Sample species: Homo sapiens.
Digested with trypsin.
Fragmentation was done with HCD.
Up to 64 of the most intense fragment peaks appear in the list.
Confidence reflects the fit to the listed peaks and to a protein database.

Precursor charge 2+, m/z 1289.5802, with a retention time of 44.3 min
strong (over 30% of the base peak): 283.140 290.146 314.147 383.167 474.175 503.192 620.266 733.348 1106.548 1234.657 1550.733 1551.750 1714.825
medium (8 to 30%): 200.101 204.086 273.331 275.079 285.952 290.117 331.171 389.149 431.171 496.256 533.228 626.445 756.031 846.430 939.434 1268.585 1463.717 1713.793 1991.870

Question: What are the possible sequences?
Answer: [+43.0058]-GVNC[+57.0215]IDYYSGGDKPYLISGADDR - very high, 99%

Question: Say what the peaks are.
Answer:
200.10	b2
275.08	int NC[+57.0215]
290.15	y2
314.15	b3
389.15	int C[+57.0215]ID
474.18	b4
503.19	int NC[+57.0215]ID
533.23	y5
620.27	y6
733.35	y7
846.43	y8
1106.55	y10
1234.66	y11
1463.72	y14
1550.73	y15
1551.75	y15+i
1713.79	y16
1991.87	y18